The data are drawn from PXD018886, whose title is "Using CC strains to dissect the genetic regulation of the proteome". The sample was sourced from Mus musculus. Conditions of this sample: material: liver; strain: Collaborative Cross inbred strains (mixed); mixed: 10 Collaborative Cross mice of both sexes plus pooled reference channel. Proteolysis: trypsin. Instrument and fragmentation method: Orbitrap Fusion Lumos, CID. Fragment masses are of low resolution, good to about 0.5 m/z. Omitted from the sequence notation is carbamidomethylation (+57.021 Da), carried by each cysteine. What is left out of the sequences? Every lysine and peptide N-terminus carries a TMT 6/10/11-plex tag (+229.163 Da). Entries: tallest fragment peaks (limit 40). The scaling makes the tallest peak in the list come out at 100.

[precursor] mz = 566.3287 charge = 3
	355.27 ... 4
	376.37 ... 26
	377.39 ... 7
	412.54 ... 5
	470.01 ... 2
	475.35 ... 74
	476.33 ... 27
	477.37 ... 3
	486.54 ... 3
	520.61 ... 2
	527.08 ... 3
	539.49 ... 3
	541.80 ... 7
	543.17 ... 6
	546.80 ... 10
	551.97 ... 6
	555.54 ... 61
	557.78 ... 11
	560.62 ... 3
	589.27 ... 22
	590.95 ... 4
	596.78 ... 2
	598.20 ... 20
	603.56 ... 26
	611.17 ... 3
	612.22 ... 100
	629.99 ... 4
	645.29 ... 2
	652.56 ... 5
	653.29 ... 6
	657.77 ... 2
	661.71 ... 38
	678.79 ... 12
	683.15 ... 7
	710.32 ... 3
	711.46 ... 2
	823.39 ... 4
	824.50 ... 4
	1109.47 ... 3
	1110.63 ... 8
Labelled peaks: 376.37 y1, 412.54 b5++, 470.01 b6++, 475.35 y2, 476.33 y2 13C, 527.08 b7++, 555.54 b8++, 611.17 b3, 612.22 b9++, 661.71 b10++, 710.32 b4, 823.39 b5, 1109.47 b8
Leading candidate: FSM[Oxidation]VIDNGIVK
Match probability: 99%
Could also be: nothing close
Explained intensity: 65% | Bond coverage: 8 of 10 | Protein match: Peroxiredoxin-5, mitochondrial (Prdx5, P99029) | Organism: Mus musculus | Measured neutral mass: 1695.964 Da | Order not fixed by the main ion series: F1-M3